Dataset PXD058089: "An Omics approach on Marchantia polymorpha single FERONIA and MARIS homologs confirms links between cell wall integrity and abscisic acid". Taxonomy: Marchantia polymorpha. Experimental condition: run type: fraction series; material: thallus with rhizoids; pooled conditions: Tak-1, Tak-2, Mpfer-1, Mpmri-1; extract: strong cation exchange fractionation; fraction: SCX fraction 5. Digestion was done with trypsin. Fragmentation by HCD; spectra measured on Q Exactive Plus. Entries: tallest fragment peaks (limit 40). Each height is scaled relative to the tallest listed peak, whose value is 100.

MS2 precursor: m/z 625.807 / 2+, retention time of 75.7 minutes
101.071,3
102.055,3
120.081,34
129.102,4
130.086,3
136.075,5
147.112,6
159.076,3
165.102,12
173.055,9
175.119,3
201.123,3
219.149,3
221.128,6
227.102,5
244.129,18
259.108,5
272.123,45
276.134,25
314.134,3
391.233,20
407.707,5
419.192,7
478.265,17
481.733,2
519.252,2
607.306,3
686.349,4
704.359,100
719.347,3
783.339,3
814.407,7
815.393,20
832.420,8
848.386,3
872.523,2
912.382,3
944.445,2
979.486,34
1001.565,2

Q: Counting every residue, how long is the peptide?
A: Residues: 11.

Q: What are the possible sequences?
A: DGVFQPESPFK
Match confidence: firm

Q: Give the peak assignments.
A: 101.071 [imm(Q)]; 102.055 [imm(E)]; 120.081 [imm(F)]; 129.102 [y1-H2O]; 130.086 [y1-NH3]; 147.112 [y1]; 173.055 [b2]; 227.102 [int(PE)]; 244.129 [a3]; 272.123 [b3]; 276.134 [int(FQ)]; 314.134 [int(PES)]; 391.233 [y3]; 407.707 [y7-H2O++]; 419.192 [b4]; 478.265 [y4]; 481.733 [y8-NH3++]; 607.306 [y5]; 686.349 [y6-H2O]; 704.359 [y6]; 814.407 [y7-H2O]; 815.393 [y7-NH3]; 832.420 [y7]; 979.486 [y8]

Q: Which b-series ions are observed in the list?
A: b2, b3 and b4.

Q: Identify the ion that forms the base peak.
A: m/z 704.359: y6, the last 6 residues (PESPFK), charge 1+.

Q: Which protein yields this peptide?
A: Cytochrome P450 (AXG93_4273s1290, A0A176VG55), residues 434 to 444.

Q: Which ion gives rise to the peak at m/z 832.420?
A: m/z 832.420 is due to y7, that is, the last 7 residues (QPESPFK), charge 1+.